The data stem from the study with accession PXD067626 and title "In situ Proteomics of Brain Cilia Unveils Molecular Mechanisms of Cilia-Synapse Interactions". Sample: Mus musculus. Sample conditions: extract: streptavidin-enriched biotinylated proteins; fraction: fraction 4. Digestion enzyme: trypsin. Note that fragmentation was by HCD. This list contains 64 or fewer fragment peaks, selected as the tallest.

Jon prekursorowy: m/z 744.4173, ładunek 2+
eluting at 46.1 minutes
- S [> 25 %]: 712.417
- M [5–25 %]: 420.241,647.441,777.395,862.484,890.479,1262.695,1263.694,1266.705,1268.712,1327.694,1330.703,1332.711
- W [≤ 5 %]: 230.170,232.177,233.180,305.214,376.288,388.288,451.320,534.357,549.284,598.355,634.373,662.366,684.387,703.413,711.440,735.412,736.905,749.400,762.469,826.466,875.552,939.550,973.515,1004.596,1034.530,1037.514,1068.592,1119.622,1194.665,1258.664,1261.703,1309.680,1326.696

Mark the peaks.
  451.320 y(1) +K(tmtpro)
  598.355 y(2) +M(ox)
  711.440 y(3) +I
  826.466 y(4) +D
  939.550 y(5) +L
  1068.592 y(6) +E
  420.241 b(1) +(tmtpro)-D
  549.284 b(2) +E
  662.366 b(3) +L
  777.395 b(4) +D
  890.479 b(5) +I
  1037.514 b(6) +M(ox)
  534.357 y(2)-CH4SO
  647.441 y(3)-CH4SO
  762.469 y(4)-CH4SO
  875.552 y(5)-CH4SO
  1004.596 y(6)-CH4SO
  973.515 b(6)-CH4SO
  634.373 a(3)
  749.400 a(4)
  862.484 a(5)
  712.417 parent-CH4SO 2+
  735.412 parent-H2O 2+
  305.214 cleaved tag

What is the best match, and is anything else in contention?
- (tmtpro)-DELDIM(ox)K(tmtpro): 0.99

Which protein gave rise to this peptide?
Trafficking protein particle complex subunit 6B (Trappc6b, Q9D289), residues 60 to 66.

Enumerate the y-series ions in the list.
y1, y2, y3, y4, y5 and y6.